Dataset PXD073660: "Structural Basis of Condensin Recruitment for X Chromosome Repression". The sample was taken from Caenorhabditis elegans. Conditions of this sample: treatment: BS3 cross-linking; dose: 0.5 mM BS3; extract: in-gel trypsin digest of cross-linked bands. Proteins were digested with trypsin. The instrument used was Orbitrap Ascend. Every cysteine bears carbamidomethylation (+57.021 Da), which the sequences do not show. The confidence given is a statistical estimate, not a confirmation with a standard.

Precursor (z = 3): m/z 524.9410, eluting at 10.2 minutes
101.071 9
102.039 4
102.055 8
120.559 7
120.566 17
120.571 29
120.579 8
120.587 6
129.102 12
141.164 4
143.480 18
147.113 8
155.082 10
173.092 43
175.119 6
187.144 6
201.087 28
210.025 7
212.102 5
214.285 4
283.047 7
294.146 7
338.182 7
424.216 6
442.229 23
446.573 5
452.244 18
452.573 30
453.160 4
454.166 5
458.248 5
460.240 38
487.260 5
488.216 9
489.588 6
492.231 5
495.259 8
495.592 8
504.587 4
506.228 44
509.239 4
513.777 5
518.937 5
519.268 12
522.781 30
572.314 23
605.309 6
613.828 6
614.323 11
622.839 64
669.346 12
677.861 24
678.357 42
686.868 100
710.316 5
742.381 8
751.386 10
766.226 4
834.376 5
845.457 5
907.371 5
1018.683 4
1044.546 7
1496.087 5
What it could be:
  AEQTVAQNKNRGEK | confident
Formula: C63H109N23O24 | Calculated mass: 1571.8016 Da | Explained intensity: 53% | Bond coverage: 8 of 13 | Source protein: Mitotic chromosome and X-chromosome-associated protein mix-1 (mix-1, Q09591)
Ions assigned:
101.071 9 imm(Q)
102.039 4 ?
102.055 8 imm(E)
120.559 7 ?
120.566 17 ?
120.571 29 ?
120.579 8 ?
120.587 6 ?
129.102 12 y(1)-H2O
141.164 4 ?
143.480 18 ?
147.113 8 y(1)
155.082 10 ?
173.092 43 a(2)
175.119 6 ?
187.144 6 ?
201.087 28 b(2)
210.025 7 ?
212.102 5 ?
214.285 4 ?
283.047 7 ?
294.146 7 ?
338.182 7 ?
424.216 6 ?
442.229 23 ?
446.573 5 ?
452.244 18 ?
452.573 30 ?
453.160 4 ?
454.166 5 ?
458.248 5 y(12)(3+)
460.240 38 ?
487.260 5 y(8)(2+)
488.216 9 ?
489.588 6 ?
492.231 5 ?
495.259 8 ?
495.592 8 ?
504.587 4 ?
506.228 44 ?
509.239 4 ?
513.777 5 y(9)-H2O(2+)
518.937 5 p-H2O(3+)
519.268 12 p-NH3(3+)
522.781 30 y(9)(2+)
572.314 23 y(10)(2+)
605.309 6 ?
613.828 6 y(11)-H2O(2+)
614.323 11 y(11)-NH3(2+)
622.839 64 y(11)(2+)
669.346 12 ?
677.861 24 y(12)-H2O(2+)
678.357 42 y(12)-NH3(2+)
686.868 100 y(12)(2+)
710.316 5 ?
742.381 8 y(13)-H2O(2+)
751.386 10 y(13)(2+)
766.226 4 ?
834.376 5 ?
845.457 5 y(7)
907.371 5 ?
1018.683 4 ?
1044.546 7 y(9)
1496.087 5 ?